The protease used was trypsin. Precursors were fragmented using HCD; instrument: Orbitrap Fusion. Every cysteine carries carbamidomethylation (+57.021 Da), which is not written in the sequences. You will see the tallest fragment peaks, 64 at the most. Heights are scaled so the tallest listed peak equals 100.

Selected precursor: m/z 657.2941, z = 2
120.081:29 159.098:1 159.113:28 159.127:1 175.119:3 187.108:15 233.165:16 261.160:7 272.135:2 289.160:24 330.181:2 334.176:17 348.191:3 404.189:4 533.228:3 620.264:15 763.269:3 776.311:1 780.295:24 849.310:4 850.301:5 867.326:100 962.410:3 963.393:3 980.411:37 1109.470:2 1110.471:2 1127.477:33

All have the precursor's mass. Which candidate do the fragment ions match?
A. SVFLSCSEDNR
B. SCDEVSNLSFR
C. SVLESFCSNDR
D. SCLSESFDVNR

The answer is A, SVFLSCSEDNR.

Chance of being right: 0.99
Peaks accounted for:
mz,ion
120.081,immonium F
159.113,a2
175.119,y1
187.108,b2
233.165,internal FL-CO
261.160,internal FL
272.135,y2-NH3
289.160,y2
330.181,internal FLS-H2O
334.176,b3
348.191,internal FLS
404.189,y3
533.228,y4
620.264,y5
763.269,y6-NH3
780.295,y6
849.310,y7-H2O
850.301,y7-NH3
867.326,y7
980.411,y8
1109.470,y9-H2O
1110.471,y9-H2O M+1
1127.477,y9